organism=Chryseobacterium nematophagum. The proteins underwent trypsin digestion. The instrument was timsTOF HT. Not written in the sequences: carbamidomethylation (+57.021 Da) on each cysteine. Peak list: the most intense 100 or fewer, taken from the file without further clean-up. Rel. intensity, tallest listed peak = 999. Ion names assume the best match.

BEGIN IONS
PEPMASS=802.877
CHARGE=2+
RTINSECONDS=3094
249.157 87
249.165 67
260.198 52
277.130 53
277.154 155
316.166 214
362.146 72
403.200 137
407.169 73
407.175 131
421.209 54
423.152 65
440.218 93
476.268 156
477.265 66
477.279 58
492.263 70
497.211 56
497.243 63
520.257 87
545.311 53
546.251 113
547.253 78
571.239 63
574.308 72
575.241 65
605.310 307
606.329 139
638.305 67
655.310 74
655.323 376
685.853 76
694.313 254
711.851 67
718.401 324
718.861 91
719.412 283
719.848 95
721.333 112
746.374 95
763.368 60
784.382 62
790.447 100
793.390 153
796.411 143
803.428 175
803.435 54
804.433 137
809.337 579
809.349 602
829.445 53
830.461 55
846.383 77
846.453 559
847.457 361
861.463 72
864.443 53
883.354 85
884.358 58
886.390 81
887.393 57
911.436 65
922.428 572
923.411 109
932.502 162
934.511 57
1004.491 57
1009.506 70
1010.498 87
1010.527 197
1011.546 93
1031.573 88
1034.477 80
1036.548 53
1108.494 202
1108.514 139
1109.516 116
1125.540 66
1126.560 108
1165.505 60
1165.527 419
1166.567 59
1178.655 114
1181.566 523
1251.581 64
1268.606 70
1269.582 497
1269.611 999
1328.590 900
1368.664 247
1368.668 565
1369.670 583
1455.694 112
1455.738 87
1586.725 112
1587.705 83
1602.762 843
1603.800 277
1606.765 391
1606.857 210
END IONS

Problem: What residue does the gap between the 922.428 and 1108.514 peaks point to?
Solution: The distance between the peaks is 186.086, which fits the residue mass of tryptophan (W), 186.079.

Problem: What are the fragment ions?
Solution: 249.157 a2; 277.154 b2; 407.169 int. YGW; 440.218 b3; 497.243 b4; 520.257 int. LYGW; 546.251 y9-NH3++; 694.313 y6; 721.333 y12++; 796.411 b6; 809.337 y7; 911.436 b7; 922.428 y8; 1108.514 y9; 1109.516 y9 M+1; 1165.527 y10; 1269.582 b10-NH3; 1328.590 y11

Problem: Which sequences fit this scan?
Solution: YLYGWIDFNNDGK (0.99)

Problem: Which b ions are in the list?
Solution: b2, b3, b4, b6 and b7.

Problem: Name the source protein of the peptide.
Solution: GEVED domain-containing protein (D1631_15790, A0A3M7TI95), residues 344 to 356 (not unique: other genes encoding it, 7).

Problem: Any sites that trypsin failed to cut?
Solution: None.